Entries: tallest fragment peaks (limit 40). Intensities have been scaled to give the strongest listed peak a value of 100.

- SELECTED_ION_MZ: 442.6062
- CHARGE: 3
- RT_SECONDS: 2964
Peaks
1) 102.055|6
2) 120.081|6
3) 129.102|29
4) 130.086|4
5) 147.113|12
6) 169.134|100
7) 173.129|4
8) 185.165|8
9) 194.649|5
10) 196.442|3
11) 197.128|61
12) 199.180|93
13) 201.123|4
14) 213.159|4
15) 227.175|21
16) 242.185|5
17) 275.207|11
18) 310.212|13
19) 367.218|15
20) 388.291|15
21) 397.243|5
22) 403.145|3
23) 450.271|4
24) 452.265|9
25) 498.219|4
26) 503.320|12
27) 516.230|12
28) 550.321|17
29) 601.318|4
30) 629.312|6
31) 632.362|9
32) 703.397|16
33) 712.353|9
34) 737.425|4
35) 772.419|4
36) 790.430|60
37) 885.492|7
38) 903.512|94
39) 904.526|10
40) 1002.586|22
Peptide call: LLPVLSAEDLKK - confident, 99%
Molecular formula: C61H108N14O18
Calculated mass: 1324.7966 Da
Intensity explained: 91%
Bonds covered: 10 of 11
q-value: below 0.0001
From protein: FAD dependent oxidoreductase domain-containing protein (SMACR_05463, A0A8S8ZLA0)
Location: 154-165
Measured neutral mass: 1324.797 Da
Matched peaks: [(102.055, "E immonium"), (129.102, "y1-H2O"), (130.086, "y1-NH3"), (147.113, "y1"), (169.134, "int(PV-CO)"), (173.129, "int(LS-CO)"), (185.165, "int(VL-CO)"), (194.649, "y3++"), (197.128, "int(PV)"), (199.180, "a2"), (201.123, "int(LS)"), (213.159, "int(VL)"), (227.175, "b2"), (242.185, "int(LK)"), (275.207, "y2"), (310.212, "int(LPV)"), (367.218, "y10+++"), (388.291, "y3"), (397.243, "int(PVLS)"), (403.145, "int(SAED)"), (452.265, "y8++"), (503.320, "y4"), (550.321, "y10++"), (632.362, "y5"), (703.397, "y6"), (772.419, "y7-H2O"), (790.430, "y7"), (903.512, "y8"), (1002.586, "y9")]

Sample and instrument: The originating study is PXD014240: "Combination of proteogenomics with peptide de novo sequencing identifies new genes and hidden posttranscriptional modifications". Species: Sordaria macrospora. Peptides were generated by digestion with trypsin.